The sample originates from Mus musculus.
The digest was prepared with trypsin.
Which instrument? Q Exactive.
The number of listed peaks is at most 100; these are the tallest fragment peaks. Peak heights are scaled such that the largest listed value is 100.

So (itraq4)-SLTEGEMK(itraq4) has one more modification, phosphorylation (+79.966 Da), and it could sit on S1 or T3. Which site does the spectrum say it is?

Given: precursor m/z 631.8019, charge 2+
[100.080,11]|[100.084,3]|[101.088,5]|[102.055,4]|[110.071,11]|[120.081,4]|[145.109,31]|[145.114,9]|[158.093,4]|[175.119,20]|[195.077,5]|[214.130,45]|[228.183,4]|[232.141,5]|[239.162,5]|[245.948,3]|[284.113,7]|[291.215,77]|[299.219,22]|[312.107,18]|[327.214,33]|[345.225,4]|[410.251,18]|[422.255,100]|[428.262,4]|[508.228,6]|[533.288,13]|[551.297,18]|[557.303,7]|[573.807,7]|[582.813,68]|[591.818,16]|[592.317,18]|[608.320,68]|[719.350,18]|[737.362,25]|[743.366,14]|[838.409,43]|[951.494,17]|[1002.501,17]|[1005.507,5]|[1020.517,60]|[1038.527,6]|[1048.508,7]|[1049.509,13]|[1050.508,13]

The modification is located at S1, i.e. (itraq4)-S(ph)LTEGEMK(itraq4). b1 at 312.107, y6 at 838.409 and y7 at 951.494: consistent with S1, not with T3.

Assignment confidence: 0.99
Fragment annotation:
| m/z | ion |
|---|---|
| 291.215 | y1 |
| 422.255 | y2 |
| 551.297 | y3 |
| 608.320 | y4 |
| 737.362 | y5 |
| 838.409 | y6 |
| 951.494 | y7 |
| 312.107 | b1 |
| 533.288 | y3-H2O |
| 719.350 | y5-H2O |
| 327.214 | b2-H3PO4 |
| 428.262 | b3-H3PO4 |
| 508.228 | b3-H2O |
| 557.303 | b4-H3PO4 |
| 743.366 | b6-H3PO4 |
| 284.113 | a1 |
| 582.813 | prec-H3PO4^2 |
| 102.055 | imm(E) |
| 145.109 | intact tag |